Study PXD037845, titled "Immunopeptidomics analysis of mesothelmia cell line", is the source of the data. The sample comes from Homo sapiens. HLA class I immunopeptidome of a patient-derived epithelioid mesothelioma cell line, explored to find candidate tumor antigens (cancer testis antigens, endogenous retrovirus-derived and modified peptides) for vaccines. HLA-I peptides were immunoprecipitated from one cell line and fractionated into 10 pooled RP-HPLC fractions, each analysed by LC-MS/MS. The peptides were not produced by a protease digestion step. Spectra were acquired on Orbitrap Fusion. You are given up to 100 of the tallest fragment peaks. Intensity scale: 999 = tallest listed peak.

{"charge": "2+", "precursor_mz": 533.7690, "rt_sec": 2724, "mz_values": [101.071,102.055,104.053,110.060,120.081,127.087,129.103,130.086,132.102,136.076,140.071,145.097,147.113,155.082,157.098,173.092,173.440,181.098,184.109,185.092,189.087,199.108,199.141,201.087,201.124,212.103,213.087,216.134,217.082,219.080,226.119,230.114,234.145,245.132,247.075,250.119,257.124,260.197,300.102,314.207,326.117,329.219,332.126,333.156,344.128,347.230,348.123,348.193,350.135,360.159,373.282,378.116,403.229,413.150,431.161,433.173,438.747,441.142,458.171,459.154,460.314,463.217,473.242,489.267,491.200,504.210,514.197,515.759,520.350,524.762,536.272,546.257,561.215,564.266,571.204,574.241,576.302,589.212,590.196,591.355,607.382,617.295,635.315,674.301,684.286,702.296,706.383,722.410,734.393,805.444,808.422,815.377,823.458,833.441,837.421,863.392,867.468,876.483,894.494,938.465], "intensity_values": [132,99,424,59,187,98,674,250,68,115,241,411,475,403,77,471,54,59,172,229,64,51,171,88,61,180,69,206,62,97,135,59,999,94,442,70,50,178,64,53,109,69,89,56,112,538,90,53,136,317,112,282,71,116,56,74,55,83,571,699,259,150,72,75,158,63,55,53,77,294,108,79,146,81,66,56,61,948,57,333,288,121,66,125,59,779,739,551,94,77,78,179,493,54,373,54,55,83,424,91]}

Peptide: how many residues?
A total of 9 residues.

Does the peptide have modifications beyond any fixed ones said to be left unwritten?
The answer is no.

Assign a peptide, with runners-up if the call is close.
QTMDMIISK (99%)

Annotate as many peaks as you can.
y1 at 147.11 | y2 at 234.15 | y3 at 347.23 | y4 at 460.31 | y5 at 591.36 | y6 at 706.38 | y7 at 837.42 | y8 at 938.47 | b2 at 230.11 | y1-H2O at 129.10 | y1-NH3 at 130.09 | y2-H2O at 216.13 | y3-H2O at 329.22 | b2-H2O at 212.10 | b2-NH3 at 213.09 | b3-NH3 at 344.13 | b4-H2O at 458.17 | b4-NH3 at 459.15 | b5-H2O at 589.21 | b5-NH3 at 590.20 | b6-H2O at 702.30 | b7-H2O at 815.38 | a1 at 101.07 | a3 at 333.16 | parent-H2O^2+ at 524.76 | internal IS at 201.12 | internal MD-CO at 219.08 | internal MI at 245.13 | internal MD at 247.08 | internal IIS at 314.21 | internal TMD at 348.12 | internal DMI at 360.16 | internal MDM at 378.12 | internal DMII at 473.24 | internal MDMI at 491.20 | imm M at 104.05

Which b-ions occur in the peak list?
b2.

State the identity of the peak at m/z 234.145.
m/z 234.145 is assigned as y2, that is, the last 2 residues (SK), charge 1+.